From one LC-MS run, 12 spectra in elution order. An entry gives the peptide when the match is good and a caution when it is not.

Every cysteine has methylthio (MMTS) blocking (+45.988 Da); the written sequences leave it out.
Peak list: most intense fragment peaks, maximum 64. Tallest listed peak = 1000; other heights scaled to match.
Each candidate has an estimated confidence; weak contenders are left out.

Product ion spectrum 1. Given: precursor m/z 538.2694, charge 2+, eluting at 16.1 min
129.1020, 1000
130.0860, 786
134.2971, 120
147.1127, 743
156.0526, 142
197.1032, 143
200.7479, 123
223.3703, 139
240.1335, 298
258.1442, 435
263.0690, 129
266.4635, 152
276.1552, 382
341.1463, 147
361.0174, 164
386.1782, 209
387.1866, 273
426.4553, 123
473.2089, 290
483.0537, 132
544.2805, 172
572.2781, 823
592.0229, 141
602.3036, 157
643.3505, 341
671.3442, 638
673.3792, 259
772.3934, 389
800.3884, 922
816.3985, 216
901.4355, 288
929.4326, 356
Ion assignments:
y1 147.1127
y2 276.1552
b4 386.1782
b5 473.2089
b6 572.2781
b7 671.3442
b8 800.3884
b9 929.4326
y1-H2O 129.1020
y1-NH3 130.0860
y2-H2O 258.1442
y3-H2O 387.1866
b2-NH3 197.1032
a6 544.2805
a7 643.3505
a8 772.3934
a9 901.4355
Best hit: GRGDSVVEEK
Est. probability: 95%

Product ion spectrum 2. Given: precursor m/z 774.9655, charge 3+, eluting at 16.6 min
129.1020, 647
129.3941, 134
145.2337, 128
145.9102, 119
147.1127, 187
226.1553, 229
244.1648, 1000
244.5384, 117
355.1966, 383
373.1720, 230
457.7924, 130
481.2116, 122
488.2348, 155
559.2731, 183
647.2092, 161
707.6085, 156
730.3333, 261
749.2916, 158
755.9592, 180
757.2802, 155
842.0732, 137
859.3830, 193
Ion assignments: -
Best hit: none found

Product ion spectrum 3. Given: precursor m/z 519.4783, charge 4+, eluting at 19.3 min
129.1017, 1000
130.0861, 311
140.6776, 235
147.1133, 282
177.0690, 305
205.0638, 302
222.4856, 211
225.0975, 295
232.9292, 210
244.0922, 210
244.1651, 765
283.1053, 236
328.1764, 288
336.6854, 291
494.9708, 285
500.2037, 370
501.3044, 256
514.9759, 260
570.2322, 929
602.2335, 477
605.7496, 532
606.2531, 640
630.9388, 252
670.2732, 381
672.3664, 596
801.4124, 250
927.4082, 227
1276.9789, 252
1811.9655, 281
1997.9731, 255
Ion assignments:
y1 147.1133
y2 244.1651
y4 501.3044
y6 672.3664
y6 2+ 336.6854
y7 801.4124
b2 205.0638
b10 2+ 602.2335
y1-H2O 129.1017
y1-NH3 130.0861
y6-NH3 2+ 328.1764
y16-NH3 2+ 927.4082
a2 177.0690
parent-H2O 4+ 514.9759
int(EN) 244.0922
Best hit: M[Oxidation]GPENEREEDAEGNEKPK
Est. probability: 90%

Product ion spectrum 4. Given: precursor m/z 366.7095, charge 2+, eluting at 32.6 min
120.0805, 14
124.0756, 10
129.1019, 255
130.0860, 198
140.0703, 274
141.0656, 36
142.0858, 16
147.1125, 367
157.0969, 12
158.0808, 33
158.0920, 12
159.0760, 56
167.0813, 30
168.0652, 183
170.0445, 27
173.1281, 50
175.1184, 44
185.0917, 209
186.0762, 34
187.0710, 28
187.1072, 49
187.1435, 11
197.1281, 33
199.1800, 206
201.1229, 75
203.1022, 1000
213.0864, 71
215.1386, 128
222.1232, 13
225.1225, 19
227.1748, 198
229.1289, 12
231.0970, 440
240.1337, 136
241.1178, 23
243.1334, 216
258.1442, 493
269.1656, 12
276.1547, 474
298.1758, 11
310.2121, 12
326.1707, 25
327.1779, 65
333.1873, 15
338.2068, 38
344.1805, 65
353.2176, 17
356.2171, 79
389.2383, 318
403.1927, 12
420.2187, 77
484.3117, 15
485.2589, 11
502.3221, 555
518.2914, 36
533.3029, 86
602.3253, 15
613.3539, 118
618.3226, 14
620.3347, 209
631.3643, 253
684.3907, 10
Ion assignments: -
Best hit: unknown

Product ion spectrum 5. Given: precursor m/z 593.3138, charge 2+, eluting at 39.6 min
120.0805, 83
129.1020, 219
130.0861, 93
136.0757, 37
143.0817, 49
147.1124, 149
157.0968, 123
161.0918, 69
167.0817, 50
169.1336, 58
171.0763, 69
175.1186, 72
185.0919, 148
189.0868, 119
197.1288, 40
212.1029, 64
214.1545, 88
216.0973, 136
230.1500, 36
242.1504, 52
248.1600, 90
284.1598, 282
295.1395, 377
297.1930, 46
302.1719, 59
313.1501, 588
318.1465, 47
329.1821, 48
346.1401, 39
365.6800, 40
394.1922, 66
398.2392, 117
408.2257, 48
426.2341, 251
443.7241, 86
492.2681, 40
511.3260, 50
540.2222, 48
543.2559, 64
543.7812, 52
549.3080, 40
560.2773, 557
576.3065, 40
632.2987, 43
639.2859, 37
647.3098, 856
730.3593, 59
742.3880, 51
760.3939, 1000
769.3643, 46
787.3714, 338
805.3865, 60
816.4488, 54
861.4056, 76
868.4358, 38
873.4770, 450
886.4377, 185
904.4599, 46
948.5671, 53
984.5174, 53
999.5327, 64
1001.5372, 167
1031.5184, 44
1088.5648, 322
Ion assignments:
y1 175.1186
y6 560.2773
y7 647.3098
y8 760.3939
y9 873.4770
y10 1001.5372
y11 1088.5648
b2 185.0919
b3 313.1501
b4 426.2341
y6-NH3 543.2559
y8-H2O 742.3880
y10-NH3 984.5174
y10-H2O 2+ 492.2681
b2-H2O 167.0817
b3-H2O 295.1395
b4-H2O 408.2257
a2 157.0968
a4 398.2392
int(QI-CO) 214.1545
int(SQ) 216.0973
int(QI) 242.1504
int(SQI) 329.1821
Best hit: PSQILSPSGSGR
Est. probability: 90%

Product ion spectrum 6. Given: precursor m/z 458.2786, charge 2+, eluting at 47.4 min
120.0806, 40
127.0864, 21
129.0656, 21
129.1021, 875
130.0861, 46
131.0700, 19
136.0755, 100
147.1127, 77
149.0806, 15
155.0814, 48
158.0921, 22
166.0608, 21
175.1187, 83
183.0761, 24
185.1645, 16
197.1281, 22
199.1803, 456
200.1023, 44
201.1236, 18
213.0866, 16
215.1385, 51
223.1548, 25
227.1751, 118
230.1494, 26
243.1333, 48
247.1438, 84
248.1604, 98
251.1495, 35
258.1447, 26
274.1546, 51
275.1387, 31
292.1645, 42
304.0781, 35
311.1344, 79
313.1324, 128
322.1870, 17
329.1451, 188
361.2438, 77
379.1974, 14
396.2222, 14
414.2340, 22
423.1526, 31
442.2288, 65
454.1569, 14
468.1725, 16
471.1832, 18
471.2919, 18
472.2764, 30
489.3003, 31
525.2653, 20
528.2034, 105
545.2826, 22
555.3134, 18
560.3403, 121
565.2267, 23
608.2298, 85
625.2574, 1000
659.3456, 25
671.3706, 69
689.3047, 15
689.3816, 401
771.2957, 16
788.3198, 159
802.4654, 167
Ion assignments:
y1 147.1127
y2 248.1604
y3 361.2438
y4 489.3003
y5 560.3403
y6 689.3816
y7 802.4654
b2 227.1751
b5 555.3134
y1-H2O 129.1021
y1-NH3 130.0861
y2-H2O 230.1494
y4-H2O 471.2919
y4-NH3 472.2764
y6-H2O 671.3706
a2 199.1803
int(EAQ-H2O) 311.1344
int(EAQ) 329.1451
int(AQIT) 414.2340
int(LEAQ) 442.2288
Best hit: LLEAQITK
Est. probability: 99%
Apparently also in the isolation window: KYPGCFR, charge 2, m/z 458.71; its peaks: y1 175.1187, b2 292.1645, y2 322.1870, y3 471.1832, y4 528.2034, y5 625.2574, y6 788.3198

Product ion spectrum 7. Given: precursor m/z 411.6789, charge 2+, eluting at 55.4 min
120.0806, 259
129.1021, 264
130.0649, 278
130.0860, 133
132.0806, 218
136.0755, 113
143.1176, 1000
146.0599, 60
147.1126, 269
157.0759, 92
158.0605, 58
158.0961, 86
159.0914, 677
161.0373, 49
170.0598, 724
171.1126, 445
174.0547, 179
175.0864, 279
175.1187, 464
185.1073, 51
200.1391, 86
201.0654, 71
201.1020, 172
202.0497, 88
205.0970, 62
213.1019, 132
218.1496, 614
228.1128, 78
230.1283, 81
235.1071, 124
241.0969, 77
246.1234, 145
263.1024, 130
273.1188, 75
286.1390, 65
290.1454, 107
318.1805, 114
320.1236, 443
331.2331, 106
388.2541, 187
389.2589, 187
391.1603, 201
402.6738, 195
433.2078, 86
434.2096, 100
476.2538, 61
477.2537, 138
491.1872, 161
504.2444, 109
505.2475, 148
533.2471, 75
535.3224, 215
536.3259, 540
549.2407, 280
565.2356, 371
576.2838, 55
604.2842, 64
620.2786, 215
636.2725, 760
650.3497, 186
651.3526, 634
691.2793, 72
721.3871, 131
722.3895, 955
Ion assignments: -
Best hit: no confident match

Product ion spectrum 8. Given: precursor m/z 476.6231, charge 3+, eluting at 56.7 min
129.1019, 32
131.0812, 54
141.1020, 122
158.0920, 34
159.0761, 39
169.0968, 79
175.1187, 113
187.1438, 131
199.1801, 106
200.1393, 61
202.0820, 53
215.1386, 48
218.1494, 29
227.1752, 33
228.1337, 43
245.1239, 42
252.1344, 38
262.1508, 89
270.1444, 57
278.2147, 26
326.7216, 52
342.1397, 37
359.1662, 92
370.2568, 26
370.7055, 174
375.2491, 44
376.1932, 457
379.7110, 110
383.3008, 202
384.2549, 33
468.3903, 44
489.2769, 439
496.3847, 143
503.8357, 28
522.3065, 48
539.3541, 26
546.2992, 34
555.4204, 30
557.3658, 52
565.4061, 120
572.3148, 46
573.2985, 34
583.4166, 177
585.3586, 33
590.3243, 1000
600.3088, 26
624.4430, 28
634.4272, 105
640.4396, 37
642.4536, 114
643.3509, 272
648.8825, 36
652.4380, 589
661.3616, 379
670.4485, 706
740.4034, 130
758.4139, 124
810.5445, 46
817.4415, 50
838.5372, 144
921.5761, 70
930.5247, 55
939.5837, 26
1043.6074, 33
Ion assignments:
y1 175.1187
y2 262.1508
y6 590.3243
y9 817.4415
y10 930.5247
y11 1043.6074
y11 2+ 522.3065
b9 838.5372
y1-NH3 158.0920
y2-NH3 245.1239
y6-H2O 572.3148
y6-NH3 573.2985
y14-H2O 2+ 648.8825
int(AGV) 228.1337
Best hit: LALSLLAGVAAVSSR
Est. probability: 50%

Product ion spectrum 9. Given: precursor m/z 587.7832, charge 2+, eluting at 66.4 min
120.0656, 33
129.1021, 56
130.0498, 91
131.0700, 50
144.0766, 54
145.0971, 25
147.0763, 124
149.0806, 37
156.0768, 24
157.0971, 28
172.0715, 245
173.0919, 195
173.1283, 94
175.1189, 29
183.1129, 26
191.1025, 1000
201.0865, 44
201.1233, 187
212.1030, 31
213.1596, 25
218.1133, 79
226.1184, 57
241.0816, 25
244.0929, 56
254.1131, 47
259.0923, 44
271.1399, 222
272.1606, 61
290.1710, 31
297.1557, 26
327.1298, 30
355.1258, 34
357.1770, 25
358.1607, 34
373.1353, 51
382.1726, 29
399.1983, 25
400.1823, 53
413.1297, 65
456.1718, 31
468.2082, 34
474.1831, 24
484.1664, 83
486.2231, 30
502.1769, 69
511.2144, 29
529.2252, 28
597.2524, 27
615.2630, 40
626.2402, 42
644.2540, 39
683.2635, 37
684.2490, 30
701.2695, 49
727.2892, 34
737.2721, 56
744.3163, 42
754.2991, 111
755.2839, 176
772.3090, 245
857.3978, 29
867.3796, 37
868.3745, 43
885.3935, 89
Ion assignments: -
Best hit: no reliable match

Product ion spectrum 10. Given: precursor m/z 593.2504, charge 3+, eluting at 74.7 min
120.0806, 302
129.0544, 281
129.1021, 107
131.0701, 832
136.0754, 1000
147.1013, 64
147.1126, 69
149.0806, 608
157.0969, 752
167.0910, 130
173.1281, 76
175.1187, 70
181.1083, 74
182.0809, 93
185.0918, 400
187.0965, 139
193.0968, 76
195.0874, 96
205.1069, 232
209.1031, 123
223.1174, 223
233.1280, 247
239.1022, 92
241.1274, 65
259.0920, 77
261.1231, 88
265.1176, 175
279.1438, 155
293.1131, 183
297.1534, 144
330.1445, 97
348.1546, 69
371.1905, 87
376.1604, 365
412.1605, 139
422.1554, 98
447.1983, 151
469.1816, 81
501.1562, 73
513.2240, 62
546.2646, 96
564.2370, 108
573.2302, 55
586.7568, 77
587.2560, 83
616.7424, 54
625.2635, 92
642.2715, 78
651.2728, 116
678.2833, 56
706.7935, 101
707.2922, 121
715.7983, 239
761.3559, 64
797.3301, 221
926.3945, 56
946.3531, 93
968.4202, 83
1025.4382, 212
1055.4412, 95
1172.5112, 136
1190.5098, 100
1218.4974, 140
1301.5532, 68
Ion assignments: -
Best hit: unidentified

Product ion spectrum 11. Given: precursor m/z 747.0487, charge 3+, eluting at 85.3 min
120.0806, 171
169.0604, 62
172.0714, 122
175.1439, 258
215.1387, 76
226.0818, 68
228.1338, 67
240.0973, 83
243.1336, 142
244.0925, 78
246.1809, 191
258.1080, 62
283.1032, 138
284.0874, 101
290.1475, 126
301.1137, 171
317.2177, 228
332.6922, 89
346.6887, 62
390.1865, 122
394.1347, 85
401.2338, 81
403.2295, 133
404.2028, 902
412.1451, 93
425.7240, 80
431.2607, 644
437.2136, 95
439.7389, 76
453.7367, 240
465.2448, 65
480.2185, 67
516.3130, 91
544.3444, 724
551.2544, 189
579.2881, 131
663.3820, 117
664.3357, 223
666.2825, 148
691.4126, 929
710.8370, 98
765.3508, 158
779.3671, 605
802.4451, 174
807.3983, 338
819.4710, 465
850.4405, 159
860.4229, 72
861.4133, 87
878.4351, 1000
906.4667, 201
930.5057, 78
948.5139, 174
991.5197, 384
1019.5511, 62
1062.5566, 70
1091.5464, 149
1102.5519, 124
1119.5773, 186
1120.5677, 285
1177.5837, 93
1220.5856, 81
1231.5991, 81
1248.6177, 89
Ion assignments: -
Best hit: no peptide assigned

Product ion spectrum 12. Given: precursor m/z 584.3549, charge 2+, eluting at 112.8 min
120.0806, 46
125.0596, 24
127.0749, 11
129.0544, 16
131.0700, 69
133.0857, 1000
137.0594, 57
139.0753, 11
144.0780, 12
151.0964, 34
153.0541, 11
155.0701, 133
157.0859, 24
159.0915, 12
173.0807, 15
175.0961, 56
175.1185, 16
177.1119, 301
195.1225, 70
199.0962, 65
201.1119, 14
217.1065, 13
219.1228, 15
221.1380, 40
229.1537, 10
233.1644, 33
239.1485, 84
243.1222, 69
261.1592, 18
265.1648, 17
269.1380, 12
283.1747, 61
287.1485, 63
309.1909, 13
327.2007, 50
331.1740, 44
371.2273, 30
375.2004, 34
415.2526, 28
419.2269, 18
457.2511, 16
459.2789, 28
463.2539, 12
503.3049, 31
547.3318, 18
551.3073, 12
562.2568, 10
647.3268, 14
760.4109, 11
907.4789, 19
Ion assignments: -
Best hit: unknown

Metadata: Organism: Marchantia polymorpha. The proteins underwent trypsin digestion. These are HCD spectra acquired on Orbitrap Exploris 480.